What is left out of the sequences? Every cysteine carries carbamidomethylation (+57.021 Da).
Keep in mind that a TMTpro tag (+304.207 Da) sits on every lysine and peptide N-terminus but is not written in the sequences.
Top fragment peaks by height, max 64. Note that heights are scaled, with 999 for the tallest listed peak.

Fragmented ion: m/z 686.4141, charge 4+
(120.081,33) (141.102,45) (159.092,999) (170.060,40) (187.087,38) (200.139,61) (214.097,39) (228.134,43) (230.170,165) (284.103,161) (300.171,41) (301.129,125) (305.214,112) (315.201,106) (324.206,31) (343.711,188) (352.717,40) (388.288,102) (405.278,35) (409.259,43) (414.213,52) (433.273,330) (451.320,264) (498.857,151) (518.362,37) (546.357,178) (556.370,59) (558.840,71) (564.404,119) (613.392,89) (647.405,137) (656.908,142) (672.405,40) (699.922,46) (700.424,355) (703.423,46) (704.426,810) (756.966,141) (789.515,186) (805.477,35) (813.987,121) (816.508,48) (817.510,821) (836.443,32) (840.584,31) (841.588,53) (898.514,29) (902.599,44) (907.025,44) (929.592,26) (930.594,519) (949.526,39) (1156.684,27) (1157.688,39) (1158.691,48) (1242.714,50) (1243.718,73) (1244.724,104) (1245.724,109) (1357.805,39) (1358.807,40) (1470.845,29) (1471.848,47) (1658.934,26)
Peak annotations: [(451.320, "y1 +K"), (564.404, "y2 +L"), (498.857, "y3^2 +K"), (556.370, "y4^2 +D"), (613.392, "y5^2 +N"), (656.908, "y6^2 +S"), (700.424, "y7^2 +S"), (756.966, "y8^2 +L"), (813.987, "y9^2 +N"), (907.025, "y10^2 +W"), (433.273, "b1 +Q"), (546.357, "b2 +I"), (647.405, "b3 +T"), (704.426, "b4 +G"), (817.510, "b5 +L"), (930.594, "b6 +L"), (805.477, "y9-NH3^2"), (898.514, "y10-NH3^2"), (405.278, "a1"), (518.362, "a2"), (789.515, "a5"), (902.599, "a6"), (200.139, "internal NL-CO"), (228.134, "internal NL"), (300.171, "internal LW"), (301.129, "internal WN"), (414.213, "internal LWN"), (159.092, "immonium W"), (305.214, "tag ion")]
Assignment: QITGLLWNLSSNDKLK (confident, 99%)
Formula: C106[13C]21H211N25[15N]6O34
Monoisotopic mass: 2741.6261 Da
Matched intensity: 74%
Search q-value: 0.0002

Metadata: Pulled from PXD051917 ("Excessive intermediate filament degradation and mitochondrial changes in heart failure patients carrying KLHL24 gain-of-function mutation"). The sample was prepared from Homo sapiens. The proteins underwent trypsin digestion. The instrument in this experiment was Orbitrap Exploris 480; ions were fragmented by HCD.